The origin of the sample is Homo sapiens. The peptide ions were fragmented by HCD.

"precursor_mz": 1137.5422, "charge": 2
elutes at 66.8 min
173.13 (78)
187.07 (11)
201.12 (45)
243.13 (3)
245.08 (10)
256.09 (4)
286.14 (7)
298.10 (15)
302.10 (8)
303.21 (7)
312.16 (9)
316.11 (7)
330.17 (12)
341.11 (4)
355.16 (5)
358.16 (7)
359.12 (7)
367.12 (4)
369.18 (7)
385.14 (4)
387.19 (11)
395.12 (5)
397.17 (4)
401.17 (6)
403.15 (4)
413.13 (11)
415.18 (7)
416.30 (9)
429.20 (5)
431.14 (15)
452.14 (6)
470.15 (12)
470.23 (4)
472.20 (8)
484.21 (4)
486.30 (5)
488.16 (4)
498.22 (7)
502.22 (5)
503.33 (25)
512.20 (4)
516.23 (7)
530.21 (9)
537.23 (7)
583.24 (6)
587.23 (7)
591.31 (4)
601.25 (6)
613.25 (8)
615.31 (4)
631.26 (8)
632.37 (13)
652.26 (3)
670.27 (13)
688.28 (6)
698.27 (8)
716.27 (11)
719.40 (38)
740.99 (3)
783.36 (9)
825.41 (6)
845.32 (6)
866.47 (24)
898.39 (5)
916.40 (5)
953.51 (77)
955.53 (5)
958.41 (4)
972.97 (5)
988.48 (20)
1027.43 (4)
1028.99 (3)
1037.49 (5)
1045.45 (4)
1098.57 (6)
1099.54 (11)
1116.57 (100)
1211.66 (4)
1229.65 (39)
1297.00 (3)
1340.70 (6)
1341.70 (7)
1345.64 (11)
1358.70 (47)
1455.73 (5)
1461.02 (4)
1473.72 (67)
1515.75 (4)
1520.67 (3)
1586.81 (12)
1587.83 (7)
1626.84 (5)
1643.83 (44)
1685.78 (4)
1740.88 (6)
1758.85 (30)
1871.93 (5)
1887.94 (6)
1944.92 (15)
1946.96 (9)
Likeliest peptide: SLEGEDGLDEIYSFSESLRK
Est. probability: 99%
Runners-up: none
Elemental formula: C98H152N24O38
Theoretical neutral mass: 2273.0699 Da
Matched intensity: 76%
Backbone bonds with an ion: 17 of 19
Source protein: X-ray repair cross-complementing protein 5 (XRCC5, P13010)
Position in protein: 214-233
Organism: Homo sapiens
Observed mass: 2273.070 Da
Interpreted peaks:
a2: 173.13
internal EG: 187.07
b2: 201.12
internal LE: 243.13
internal ED: 245.08
internal DGL: 286.14
internal EGE-H2O: 298.10
internal GED: 302.10
y2: 303.21
b3-H2O: 312.16
internal EGE: 316.11
b3: 330.17
internal LDE: 358.16
internal GEDG: 359.12
b4-H2O: 369.18
b4: 387.19
internal DGLD: 401.17
internal EDGL: 415.18
y3: 416.30
internal LEGE: 429.20
internal EGED: 431.14
y4-NH3: 486.30
b5-H2O: 498.22
y4: 503.33
b5: 516.23
b6-H2O: 613.25
b6: 631.26
y5: 632.37
b7-H2O: 670.27
b7: 688.28
y6: 719.40
b8-H2O: 783.36
y7: 866.47
b9: 916.40
y8: 953.51
y17^2: 972.97
b10-H2O: 1027.43
y18^2: 1037.49
y9-H2O: 1098.57
y9-NH3: 1099.54
y9: 1116.57
y10: 1229.65
y11-H2O: 1340.70
y11-H2O 13C: 1341.70
y11: 1358.70
y12: 1473.72
y13: 1586.81
y14: 1643.83
y15: 1758.85
y17: 1944.92